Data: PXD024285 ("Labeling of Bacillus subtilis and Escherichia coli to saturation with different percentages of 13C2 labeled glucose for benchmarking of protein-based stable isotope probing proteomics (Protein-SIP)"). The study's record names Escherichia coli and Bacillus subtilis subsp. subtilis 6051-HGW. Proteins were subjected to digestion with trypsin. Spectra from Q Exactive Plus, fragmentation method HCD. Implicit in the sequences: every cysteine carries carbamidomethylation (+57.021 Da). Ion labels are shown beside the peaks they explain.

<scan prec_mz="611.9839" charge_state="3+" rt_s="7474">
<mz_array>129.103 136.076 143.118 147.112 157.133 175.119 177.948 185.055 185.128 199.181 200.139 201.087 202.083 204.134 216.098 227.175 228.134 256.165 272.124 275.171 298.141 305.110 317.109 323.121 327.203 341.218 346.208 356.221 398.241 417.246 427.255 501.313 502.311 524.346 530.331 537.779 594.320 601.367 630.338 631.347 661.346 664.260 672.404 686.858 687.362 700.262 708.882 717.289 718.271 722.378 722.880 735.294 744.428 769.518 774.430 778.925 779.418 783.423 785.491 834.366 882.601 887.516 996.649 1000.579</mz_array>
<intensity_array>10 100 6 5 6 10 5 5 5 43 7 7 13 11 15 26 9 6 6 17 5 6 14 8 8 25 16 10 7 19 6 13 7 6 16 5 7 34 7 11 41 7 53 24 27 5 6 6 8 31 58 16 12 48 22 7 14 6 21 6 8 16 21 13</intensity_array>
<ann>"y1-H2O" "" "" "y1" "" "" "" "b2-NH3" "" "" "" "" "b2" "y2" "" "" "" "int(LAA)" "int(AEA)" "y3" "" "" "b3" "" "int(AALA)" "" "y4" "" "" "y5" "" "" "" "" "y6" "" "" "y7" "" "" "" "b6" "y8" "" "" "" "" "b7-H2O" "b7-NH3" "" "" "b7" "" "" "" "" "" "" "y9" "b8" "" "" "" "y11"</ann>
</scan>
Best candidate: SNDFAEAVSQLAALAAAGK [99%]
Mods: none
Molecular formula: C79H128N22O28
Precursor error: +1.6 ppm
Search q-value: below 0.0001
Protein's organism: Escherichia coli
Neutral mass: 1832.930 Da
Stretches of unproven order: S1-N2, F4-E6, S9-Q10